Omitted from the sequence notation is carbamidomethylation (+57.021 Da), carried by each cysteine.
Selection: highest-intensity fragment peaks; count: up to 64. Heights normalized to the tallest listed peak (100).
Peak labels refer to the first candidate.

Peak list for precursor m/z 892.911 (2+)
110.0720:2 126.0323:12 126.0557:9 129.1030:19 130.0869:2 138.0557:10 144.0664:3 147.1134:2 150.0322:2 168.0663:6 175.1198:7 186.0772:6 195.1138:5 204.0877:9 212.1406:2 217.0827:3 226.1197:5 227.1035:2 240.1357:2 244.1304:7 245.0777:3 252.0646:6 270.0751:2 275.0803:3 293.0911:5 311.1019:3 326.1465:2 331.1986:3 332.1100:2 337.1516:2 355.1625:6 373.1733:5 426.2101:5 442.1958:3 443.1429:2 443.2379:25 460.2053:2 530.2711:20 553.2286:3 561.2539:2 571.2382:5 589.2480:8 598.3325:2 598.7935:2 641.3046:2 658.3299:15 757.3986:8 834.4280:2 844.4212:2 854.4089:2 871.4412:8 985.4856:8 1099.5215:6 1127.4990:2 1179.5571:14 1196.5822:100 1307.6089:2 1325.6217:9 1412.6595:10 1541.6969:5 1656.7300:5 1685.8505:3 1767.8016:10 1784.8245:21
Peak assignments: {"y1": 175.12, "y4": 443.24, "y5": 530.27, "y6": 658.33, "y7": 757.40, "y8": 871.44, "y9": 985.49, "y10": 1099.52, "y11": 1196.58, "y11(2+)": 598.79, "y12": 1325.62, "y13": 1412.66, "y14": 1541.70, "y15": 1656.73, "b2": 244.13, "b3": 373.17, "b4": 460.21, "b5": 589.25, "b10": 1127.50, "y4-NH3": 426.21, "y6-NH3": 641.30, "y8-NH3": 854.41, "y11-NH3": 1179.56, "y12-H2O": 1307.61, "b2-H2O": 226.12, "b2-NH3": 227.10, "b3-H2O": 355.16, "b4-H2O": 442.20, "b5-H2O": 571.24, "a5": 561.25, "prec": 1784.82, "internal ES": 217.08, "internal DE": 245.08, "internal PNN": 326.15, "internal DES": 332.11}
Likeliest peptide: KDESEPNNNVQSPGNR
Conf.: secure
PTMs: none; Elemental formula: C70H113N25O30; Calculated mass: 1783.8085 Da; Share of listed intensity explained: 70%; Bond coverage: 13 of 15; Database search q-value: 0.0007; Observed mass: 1783.807 Da

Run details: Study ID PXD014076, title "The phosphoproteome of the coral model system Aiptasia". Sampled organism(s): Exaiptasia diaphana. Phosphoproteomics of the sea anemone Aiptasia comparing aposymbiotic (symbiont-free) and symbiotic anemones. Urea lysis, FASP trypsin/Lys-C digestion, high pH reversed-phase fractionation, TiO2 phosphopeptide enrichment, nanoLC on C18 with Q Exactive HF (DDA) or Orbitrap Fusion Lumos (DIA). Sample details: material: whole anemones; extract: TiO2 phosphopeptide enrichment after high pH fractionation. The proteins were cleaved with trypsin. Charge deconvolution was applied to those fragments whose charge was readable.